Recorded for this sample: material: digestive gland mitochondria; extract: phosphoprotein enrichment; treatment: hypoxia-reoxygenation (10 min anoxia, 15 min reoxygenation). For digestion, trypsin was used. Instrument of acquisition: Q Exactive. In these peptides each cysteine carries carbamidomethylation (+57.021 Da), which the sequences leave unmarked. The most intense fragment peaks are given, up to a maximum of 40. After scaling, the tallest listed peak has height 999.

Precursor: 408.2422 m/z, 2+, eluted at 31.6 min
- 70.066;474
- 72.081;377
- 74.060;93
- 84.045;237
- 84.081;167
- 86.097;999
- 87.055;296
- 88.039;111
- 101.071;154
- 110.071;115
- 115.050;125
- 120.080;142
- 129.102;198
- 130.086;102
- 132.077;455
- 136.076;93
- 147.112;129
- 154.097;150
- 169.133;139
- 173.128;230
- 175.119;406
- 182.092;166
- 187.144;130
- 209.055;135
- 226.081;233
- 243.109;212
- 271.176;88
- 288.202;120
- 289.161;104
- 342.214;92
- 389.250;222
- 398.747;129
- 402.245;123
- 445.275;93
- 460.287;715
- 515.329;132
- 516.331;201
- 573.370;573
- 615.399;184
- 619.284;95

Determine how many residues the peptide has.
Number of residues: 7.

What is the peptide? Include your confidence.
NQLATLR
Confidence: 99%

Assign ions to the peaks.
[(74.060, "immonium T"), (84.045, "immonium Q-NH3"), (86.097, "immonium L/I"), (87.055, "a1"), (101.071, "immonium Q"), (175.119, "y1"), (226.081, "b2-NH3"), (243.109, "b2"), (271.176, "y2-NH3"), (288.202, "y2"), (342.214, "y6-H2O++"), (389.250, "y3"), (460.287, "y4"), (573.370, "y5")]